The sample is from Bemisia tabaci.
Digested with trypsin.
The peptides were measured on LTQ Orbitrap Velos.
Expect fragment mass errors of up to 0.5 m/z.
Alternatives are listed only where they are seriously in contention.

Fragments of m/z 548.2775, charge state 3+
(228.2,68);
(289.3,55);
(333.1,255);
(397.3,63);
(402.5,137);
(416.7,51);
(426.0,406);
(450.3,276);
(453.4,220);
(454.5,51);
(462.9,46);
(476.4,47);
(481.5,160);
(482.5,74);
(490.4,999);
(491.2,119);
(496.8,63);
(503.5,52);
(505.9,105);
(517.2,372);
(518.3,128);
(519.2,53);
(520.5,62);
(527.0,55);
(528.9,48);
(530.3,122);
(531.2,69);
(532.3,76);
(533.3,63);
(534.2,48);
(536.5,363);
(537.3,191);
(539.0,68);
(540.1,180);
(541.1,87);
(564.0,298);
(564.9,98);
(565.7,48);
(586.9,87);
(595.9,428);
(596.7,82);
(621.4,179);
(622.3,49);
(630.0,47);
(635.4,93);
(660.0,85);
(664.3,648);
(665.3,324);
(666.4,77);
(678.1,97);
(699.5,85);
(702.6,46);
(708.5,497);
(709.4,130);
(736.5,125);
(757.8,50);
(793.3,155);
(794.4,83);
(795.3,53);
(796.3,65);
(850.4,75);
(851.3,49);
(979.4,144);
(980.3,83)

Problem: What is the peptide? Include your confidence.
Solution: KVPQPDNAEFDINR [99%]

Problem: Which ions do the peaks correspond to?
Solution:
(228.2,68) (b2);
(289.3,55) (unknown);
(333.1,255) (b6++ or y5++);
(397.3,63) (y6++);
(402.5,137) (unknown);
(416.7,51) (b8-H2O++);
(426.0,406) (b8++);
(450.3,276) (unknown);
(453.4,220) (unknown);
(454.5,51) (unknown);
(462.9,46) (unknown);
(476.4,47) (unknown);
(481.5,160) (unknown);
(482.5,74) (unknown);
(490.4,999) (b9++);
(491.2,119) (unknown);
(496.8,63) (unknown);
(503.5,52) (unknown);
(505.9,105) (unknown);
(517.2,372) (y4);
(518.3,128) (y4 M+1);
(519.2,53) (unknown);
(520.5,62) (unknown);
(527.0,55) (unknown);
(528.9,48) (unknown);
(530.3,122) (unknown);
(531.2,69) (unknown);
(532.3,76) (b5-H2O);
(533.3,63) (unknown);
(534.2,48) (unknown);
(536.5,363) (unknown);
(537.3,191) (unknown);
(539.0,68) (unknown);
(540.1,180) (unknown);
(541.1,87) (unknown);
(564.0,298) (b10++);
(564.9,98) (unknown);
(565.7,48) (unknown);
(586.9,87) (y10-H2O++);
(595.9,428) (y10++);
(596.7,82) (unknown);
(621.4,179) (b11++);
(622.3,49) (unknown);
(630.0,47) (unknown);
(635.4,93) (unknown);
(660.0,85) (y11++);
(664.3,648) (y5);
(665.3,324) (unknown);
(666.4,77) (unknown);
(678.1,97) (b12++);
(699.5,85) (unknown);
(702.6,46) (unknown);
(708.5,497) (y12++);
(709.4,130) (unknown);
(736.5,125) (unknown);
(757.8,50) (y13++);
(793.3,155) (y6);
(794.4,83) (y6 M+1);
(795.3,53) (unknown);
(796.3,65) (unknown);
(850.4,75) (b8);
(851.3,49) (b8 M+1);
(979.4,144) (b9);
(980.3,83) (b9 M+1)

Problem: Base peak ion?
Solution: The peak at m/z 490.4 is b9++: the first 9 residues (KVPQPDNAE), charge 2+.

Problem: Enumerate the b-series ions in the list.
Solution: b2, b8, b9, b10, b11 and b12.

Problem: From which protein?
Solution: C-type lectin domain-containing protein (BEMITA_LOCUS260, A0A9P0EVJ3), residues 171 to 184.